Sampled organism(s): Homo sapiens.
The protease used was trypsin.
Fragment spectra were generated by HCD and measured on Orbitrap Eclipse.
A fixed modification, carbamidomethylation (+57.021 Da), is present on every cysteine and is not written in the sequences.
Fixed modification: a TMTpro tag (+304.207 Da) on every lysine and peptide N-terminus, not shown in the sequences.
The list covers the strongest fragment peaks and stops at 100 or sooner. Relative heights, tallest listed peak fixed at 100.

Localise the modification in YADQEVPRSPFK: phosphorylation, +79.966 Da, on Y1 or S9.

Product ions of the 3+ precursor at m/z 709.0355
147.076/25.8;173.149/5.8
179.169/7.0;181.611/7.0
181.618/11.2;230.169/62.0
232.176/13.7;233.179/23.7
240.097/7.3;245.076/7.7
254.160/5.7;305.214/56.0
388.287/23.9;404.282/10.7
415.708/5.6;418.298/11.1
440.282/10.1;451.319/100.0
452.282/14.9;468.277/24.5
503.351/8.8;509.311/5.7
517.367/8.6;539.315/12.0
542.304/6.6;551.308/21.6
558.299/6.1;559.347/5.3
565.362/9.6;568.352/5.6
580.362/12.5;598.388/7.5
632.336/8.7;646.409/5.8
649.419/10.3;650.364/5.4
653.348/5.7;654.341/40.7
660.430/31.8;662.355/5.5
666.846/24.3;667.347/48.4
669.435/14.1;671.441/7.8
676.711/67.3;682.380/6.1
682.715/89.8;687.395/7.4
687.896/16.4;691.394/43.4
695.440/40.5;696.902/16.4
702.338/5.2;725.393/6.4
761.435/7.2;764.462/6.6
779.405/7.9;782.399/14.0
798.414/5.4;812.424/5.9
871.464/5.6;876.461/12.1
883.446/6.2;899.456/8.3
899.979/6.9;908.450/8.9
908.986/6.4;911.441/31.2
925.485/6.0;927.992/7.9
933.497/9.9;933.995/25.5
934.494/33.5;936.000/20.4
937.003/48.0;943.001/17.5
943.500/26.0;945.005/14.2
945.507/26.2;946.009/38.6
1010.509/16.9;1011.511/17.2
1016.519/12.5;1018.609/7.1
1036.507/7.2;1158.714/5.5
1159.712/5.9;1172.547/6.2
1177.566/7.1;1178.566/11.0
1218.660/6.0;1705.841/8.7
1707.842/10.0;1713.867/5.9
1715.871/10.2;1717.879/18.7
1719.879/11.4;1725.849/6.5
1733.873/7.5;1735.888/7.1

It is on S9, making the peptide YADQEVPRS[Phospho]PFK. A fit to b(1) at 468.277, b(3) at 654.341 and b(5) at 911.441 is obtained with S9 and not with Y1.

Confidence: high, 99%
Peak annotations:
y(1): 451.319
cleaved tag: 305.214
b(3): 654.341
y(3): 695.440
b(5): 911.441
b(1): 468.277
b(9)-H3PO4 2+: 666.846
b(6) isotope: 1011.511
b(6): 1010.509
b(4): 782.399
b(2): 539.315
a(1): 440.282
b(8) 2+: 632.336
y(2): 598.388
y(9)-H3PO4 2+: 687.395
y(4)-H3PO4: 764.462
a(5): 883.446
y(6) 2+: 558.299
y(6)-H3PO4 2+: 509.311